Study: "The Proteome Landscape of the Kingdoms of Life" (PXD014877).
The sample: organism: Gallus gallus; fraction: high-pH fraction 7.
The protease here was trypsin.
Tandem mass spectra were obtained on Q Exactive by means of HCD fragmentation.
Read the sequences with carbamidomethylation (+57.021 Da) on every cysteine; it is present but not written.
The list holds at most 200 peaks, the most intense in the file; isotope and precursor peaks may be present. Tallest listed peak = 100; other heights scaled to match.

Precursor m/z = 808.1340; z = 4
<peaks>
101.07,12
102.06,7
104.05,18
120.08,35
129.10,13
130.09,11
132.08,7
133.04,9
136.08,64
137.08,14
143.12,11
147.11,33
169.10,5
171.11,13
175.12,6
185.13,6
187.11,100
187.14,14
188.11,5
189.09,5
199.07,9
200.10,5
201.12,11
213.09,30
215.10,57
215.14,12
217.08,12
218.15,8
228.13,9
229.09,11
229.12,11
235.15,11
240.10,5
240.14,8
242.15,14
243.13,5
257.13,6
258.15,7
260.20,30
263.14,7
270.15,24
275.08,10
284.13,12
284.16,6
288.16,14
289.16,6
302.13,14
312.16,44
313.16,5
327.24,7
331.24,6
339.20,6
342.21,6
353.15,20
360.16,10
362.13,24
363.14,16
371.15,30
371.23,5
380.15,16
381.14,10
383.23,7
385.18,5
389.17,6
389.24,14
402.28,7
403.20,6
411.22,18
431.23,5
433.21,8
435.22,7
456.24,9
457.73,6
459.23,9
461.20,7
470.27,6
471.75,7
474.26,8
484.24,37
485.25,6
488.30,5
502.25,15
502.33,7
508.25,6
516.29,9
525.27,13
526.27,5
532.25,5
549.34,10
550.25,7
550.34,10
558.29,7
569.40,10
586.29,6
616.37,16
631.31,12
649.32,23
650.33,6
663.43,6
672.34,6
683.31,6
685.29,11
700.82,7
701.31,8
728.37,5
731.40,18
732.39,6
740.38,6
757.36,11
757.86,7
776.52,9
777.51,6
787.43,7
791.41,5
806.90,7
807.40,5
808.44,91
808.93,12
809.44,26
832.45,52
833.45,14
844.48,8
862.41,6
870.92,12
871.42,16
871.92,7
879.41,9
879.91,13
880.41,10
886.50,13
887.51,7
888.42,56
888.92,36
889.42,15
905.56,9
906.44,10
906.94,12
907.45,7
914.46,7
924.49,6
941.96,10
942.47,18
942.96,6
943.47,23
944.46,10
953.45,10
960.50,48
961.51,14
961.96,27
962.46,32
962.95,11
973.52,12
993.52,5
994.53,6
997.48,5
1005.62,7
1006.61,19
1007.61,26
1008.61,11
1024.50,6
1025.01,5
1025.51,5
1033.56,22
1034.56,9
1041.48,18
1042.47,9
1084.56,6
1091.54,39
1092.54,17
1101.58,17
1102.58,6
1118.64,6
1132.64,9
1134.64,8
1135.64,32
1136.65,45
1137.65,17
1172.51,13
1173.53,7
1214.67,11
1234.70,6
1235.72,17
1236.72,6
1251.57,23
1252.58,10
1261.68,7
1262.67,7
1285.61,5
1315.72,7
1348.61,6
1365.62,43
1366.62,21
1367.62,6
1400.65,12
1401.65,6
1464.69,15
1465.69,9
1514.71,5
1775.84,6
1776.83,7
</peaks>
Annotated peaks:
m/z 175.12: y1 +R
m/z 516.29: y4 +NLN
m/z 740.38: y6 +SH
m/z 1041.48: y9 +GDE
m/z 1172.51: y10 +M
m/z 1285.61: y11 +L
m/z 700.82: y12++ +D
m/z 757.36: y13++ +L
m/z 870.92: y16++ +GAV
m/z 906.44: y17++ +A
m/z 941.96: y18++ +A
m/z 171.11: b2 +GL
m/z 258.15: b3 +S
m/z 862.41: y16-NH3++
m/z 997.48: y19-NH3++
m/z 240.14: b3-H2O
m/z 339.20: b4-H2O
m/z 944.46: b11-H2O
m/z 1348.61: b28-H2O++
m/z 143.12: a2
m/z 101.07: imm. Q
m/z 102.06: imm. E
m/z 104.05: imm. M
m/z 120.08: imm. F
m/z 757.86: y13++ 13C
m/z 871.42: y16++ 13C
m/z 871.92: y16++ 13C2
m/z 906.94: y17++ 13C
m/z 942.47: y18++ 13C
m/z 942.96: y18++ 13C2
Interpretation: GLSVGGEGSAFEQQAAGAVLDLMGDESHNLNR (90%)
PTMs: none
Elemental formula: C134H213N41O50S
Monoisotopic mass: 3228.5106 Da
Error: -1.1 ppm
Protein: ATP-dependent RNA helicase DDX54 (DDX54, A0A8V0ZFN9)
Position in protein: 648-679
Taxon: Gallus gallus
Measured neutral mass: 3228.507 Da
Stretches of unproven order: G1-L2, V4-Q14, G17-V19, G24-E26, S27-H28, N29-N31
Likely interfering peptide: DVSSLFPDVVNCMQTDNLELK (3+), giving y1 147.11, b2 215.10, y2 260.20, b3 302.13, b4 389.17, y3 389.24, b5 502.25, y4 502.33, y5 616.37, b6 649.32, y6 731.40, y7 832.45, y8 960.50, y9 1091.54, y10 1251.57, y11 1365.62, y12 1464.69, y15 1775.84